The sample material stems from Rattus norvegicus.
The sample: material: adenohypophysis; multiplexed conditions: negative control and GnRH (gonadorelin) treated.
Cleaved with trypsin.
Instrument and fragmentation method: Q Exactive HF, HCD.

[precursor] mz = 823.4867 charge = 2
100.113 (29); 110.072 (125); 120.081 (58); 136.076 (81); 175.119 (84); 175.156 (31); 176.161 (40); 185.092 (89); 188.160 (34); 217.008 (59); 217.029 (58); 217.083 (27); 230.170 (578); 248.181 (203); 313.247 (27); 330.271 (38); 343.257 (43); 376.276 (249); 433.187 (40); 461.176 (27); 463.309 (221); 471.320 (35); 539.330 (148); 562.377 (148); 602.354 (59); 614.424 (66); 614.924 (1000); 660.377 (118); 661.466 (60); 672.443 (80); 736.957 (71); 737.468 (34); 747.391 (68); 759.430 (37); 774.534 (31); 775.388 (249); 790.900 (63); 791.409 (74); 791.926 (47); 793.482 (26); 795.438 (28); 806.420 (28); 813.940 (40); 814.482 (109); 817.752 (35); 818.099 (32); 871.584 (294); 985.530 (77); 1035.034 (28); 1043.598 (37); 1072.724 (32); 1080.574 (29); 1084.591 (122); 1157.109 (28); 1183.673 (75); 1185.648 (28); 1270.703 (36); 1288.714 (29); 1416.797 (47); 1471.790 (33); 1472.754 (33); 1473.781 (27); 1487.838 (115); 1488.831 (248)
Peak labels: whole tag (230.170); y1 (376.276); y2 (463.309); y3 (562.377); y7 2+ (614.924); y8 2+ (672.443); y9 2+ (736.957); a4 (747.391); y5 (774.534); b4 (775.388); parent-H2O 2+ (814.482); y6 (871.584); b6 (985.530); b7 (1084.591); b8 (1183.673); b9 (1270.703)
ID: [+42.0106]-MEDK[+229.1629]PLVVSK[+229.1629] - 99%
Calculated monoisotopic mass: 1644.9526 Da | Mass error: +3.8 ppm | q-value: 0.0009 | Protein match: RCG42703, isoform CRA_a (Psmg3, A6K1T8) | Position in protein: 1-10 | Organism: Rattus norvegicus | Order not shown by the fragments: none